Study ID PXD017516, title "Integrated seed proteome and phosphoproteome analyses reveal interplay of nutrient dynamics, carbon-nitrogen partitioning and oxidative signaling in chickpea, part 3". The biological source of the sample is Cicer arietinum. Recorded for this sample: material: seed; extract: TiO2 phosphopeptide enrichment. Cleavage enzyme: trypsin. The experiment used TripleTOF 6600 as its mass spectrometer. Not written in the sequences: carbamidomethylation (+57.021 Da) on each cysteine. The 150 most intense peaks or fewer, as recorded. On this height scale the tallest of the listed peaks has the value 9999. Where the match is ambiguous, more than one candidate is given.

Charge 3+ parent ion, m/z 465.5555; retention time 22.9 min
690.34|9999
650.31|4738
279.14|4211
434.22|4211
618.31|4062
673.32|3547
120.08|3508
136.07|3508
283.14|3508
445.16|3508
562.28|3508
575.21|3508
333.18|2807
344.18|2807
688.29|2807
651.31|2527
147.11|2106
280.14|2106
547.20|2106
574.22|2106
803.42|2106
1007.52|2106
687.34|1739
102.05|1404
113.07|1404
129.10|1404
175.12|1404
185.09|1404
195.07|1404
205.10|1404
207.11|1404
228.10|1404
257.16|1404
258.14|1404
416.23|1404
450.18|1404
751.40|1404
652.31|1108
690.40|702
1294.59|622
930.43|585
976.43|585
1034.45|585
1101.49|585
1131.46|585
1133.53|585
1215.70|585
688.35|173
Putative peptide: DNSAGFLQQTGEK [0.99]
Mods: none
Molecular formula: C58H91N17O23
Theoretical neutral mass: 1393.6474 Da
Precursor mass error: -1.9 ppm
Matched intensity: 50%
Backbone bonds with an ion: 8 of 12
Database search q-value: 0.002
Stretches of unproven order: D1-A4, G11-E12
Matched peaks: 147.11 -> y1; 333.18 -> y3; 434.22 -> y4; 562.28 -> y5; 690.34 -> y6; 803.42 -> y7; 1007.52 -> y9; 445.16 -> b5; 129.10 -> y1-18; 258.14 -> y2-18; 673.32 -> y6-17; 574.22 -> b6-18; 575.21 -> b6-17; 688.29 -> b7-17; 1101.49 -> b11-18; 205.10 -> internal GF; 102.05 -> imm E; 120.08 -> imm F